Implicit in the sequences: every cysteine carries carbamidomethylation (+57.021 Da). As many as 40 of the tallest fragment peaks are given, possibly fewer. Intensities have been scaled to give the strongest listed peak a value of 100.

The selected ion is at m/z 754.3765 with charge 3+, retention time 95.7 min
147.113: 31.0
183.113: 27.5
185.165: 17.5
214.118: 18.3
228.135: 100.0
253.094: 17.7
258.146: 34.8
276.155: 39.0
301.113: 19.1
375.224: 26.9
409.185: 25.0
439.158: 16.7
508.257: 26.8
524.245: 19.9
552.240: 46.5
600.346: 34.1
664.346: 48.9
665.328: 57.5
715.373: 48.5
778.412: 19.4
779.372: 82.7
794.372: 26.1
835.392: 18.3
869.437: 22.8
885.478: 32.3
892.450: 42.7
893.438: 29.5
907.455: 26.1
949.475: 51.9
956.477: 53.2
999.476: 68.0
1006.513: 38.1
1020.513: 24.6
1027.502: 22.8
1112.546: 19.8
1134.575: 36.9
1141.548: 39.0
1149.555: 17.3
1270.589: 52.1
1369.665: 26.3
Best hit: GVGAVKENDEIEAGIDGVVSM(+15.99)R
Probability: 90%
Runners-up: nothing close
Theoretical neutral mass: 2260.1005 Da
Bond coverage: 10 of 21
Organism: Rattus norvegicus
Measured neutral mass: 2260.108 Da
Identified fragments:
mz,ion
214.118,b3
409.185,y3
508.257,y4
600.346,y6-CH4SO
664.346,y6
715.373,y7-CH4SO
779.372,y7
885.478,y9-CH4SO
892.450,y8
949.475,y9
999.476,b10
1020.513,y10
1112.546,b11
1149.555,y11
1369.665,b14
Probable second peptide in the scan: AGVLADDHLIEVNGENVENASHEEVVEK (4+), giving y1 147.113, b3 228.135, y2 276.155, y3 375.224, y7 869.437, y9 1027.502, b11 1134.575, y10 1141.548, y11 1270.589

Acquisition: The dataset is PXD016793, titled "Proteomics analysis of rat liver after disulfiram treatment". The specimen is from Rattus norvegicus. Sample conditions: strain: Sprague-Dawley; material: liver; treatment: disulfiram; dose: 100 mg/kg body weight; medium: standard diet; time: 12 weeks. Proteolysis was carried out with trypsin. Measured on Q Exactive (HCD).